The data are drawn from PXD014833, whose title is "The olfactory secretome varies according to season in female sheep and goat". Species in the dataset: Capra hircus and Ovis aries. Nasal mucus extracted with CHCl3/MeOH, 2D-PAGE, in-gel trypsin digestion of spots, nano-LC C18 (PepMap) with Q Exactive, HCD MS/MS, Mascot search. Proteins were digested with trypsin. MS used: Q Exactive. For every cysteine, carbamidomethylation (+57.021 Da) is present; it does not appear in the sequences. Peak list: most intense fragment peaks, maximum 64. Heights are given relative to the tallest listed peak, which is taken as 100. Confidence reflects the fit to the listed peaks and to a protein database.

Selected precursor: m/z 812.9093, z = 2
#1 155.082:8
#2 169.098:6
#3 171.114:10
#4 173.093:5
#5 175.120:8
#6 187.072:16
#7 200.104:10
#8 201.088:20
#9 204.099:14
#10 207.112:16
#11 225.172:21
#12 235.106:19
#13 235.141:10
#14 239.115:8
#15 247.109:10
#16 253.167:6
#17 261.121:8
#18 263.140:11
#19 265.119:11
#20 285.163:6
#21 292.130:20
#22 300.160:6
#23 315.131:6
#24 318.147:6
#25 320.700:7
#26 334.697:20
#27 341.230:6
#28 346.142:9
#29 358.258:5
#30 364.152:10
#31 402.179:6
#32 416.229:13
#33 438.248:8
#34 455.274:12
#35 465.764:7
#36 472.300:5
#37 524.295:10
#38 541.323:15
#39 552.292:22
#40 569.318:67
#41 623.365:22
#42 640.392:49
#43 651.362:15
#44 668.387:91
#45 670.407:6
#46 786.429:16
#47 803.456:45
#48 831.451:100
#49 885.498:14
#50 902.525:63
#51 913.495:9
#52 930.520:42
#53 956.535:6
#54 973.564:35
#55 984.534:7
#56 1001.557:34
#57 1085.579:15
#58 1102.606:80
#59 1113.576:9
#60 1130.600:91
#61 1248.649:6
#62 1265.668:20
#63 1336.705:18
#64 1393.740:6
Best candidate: RIANNVYVAEYAGAN (confidence 0.99)
Mods: none | Molecular formula: C71H109N21O23 | Calculated mass: 1623.8005 Da | Error: +2.2 ppm | Cleavages seen: 10 of 14 | Neutral mass: 1623.804 Da | Specificity: one end was not made by the enzyme | Residues whose order the peaks leave open: R1-A3, Y11-A12, A14-N15
Ions assigned: 204.099 (y2 +AN); 261.121 (y3 +G); 341.230 (b3 +RIA); 455.274 (b4 +N); 569.318 (b5 +N); 668.387 (b6 +V); 831.451 (b7 +Y); 416.229 (b7^2+); 930.520 (b8 +V); 465.764 (b8^2+); 1001.557 (b9 +A); 1130.600 (b10 +E); 187.072 (y2-NH3); 315.131 (y4-NH3); 253.167 (b2-NH3); 438.248 (b4-NH3); 552.292 (b5-NH3); 651.362 (b6-NH3); 913.495 (b8-NH3); 984.534 (b9-NH3); 1113.576 (b10-NH3); 541.323 (a5); 640.392 (a6); 803.456 (a7); 902.525 (a8); 973.564 (a9); 1102.606 (a10); 171.114 (VA internal); 173.093 (AE-CO internal); 200.104 (AGA internal); 201.088 (AE internal); 263.140 (VY internal); 292.130 (YAG internal); 300.160 (VAE internal); 346.142 (AEY-H2O internal); 364.152 (AEY internal)